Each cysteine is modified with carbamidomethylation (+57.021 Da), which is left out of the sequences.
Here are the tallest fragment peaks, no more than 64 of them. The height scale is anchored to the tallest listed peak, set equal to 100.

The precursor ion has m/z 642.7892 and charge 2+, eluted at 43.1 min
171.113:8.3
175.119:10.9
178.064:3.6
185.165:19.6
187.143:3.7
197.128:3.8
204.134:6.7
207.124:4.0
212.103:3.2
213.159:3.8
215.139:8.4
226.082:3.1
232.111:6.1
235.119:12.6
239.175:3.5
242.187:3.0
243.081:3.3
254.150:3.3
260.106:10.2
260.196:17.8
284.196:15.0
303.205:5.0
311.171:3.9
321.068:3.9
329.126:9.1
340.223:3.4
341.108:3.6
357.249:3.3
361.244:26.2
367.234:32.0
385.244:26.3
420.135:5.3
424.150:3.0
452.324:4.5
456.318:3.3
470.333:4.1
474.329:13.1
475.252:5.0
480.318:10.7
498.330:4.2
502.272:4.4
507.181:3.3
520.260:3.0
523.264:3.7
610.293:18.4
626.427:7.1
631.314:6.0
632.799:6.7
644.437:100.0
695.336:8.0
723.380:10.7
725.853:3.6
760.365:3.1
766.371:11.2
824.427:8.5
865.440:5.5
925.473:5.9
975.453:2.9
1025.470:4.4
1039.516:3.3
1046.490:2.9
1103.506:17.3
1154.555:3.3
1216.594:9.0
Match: VCCVAGYGDVGK
Probability correct: 90%
Modifications: only the fixed ones
Molecular formula: C53H85N15O18S2
Calculated monoisotopic mass: 1283.5638 Da
Error: +0.0 ppm
Matched intensity: 12%
Cleavages seen: 7 of 11
Observed mass: 1283.564 Da
Labelled peaks: 204.134 y2 | 303.205 y3 | 475.252 y5 | 695.336 y7 | 766.371 y8 | 865.440 y9 | 1025.470 y10 | 260.106 b2 | 420.135 b3 | 232.111 a2

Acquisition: Conditions of this sample: organism: Eulimnogammarus verrucosus; material: hemocytes. Proteins were digested with trypsin. The mass spectrometer was Q Exactive.